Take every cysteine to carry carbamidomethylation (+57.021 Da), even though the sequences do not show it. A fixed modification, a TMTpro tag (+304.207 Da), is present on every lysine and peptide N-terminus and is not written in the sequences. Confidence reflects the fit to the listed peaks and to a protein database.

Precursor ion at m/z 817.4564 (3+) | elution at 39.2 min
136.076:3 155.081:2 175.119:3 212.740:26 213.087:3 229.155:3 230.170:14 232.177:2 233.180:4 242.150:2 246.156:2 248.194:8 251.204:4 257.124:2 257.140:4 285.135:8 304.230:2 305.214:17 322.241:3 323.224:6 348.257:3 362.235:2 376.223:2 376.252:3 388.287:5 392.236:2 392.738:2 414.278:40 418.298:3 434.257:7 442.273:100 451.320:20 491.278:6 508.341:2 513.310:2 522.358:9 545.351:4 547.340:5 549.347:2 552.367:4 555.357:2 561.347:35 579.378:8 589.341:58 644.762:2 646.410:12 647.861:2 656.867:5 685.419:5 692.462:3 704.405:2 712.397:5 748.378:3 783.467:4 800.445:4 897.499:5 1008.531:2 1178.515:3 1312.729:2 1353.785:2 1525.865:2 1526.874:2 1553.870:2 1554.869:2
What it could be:
1. GPRPQGGGSLTLQPDYAK - 90%
Modifications: only the fixed ones
Error: -4.1 ppm
Cleavages seen: 7 of 17
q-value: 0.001
Source protein: Shisa family member 8 (Shisa8, A0A8I6AMC5)
Position in protein: 324-341
Residues whose order the peaks leave open: P2-T11, L12-Q13
Fragment ions: 451.32 y1, 522.36 y2, 685.42 y3, 800.45 y4, 897.50 y5, 362.24 b1, 1312.73 b11, 656.87 b11++, 1553.87 b13, 1008.53 y6-NH3, 647.86 b11-H2O++, 704.41 b12-H2O++, 136.08 immonium Y, 305.21 tag ion, 1554.87 b13 isotope

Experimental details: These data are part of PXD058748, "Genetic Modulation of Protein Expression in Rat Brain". The biological source of the sample is Rattus norvegicus. The sample: material: whole brain. Proteolysis: trypsin. Fragmentation: HCD; instrument: Orbitrap Fusion.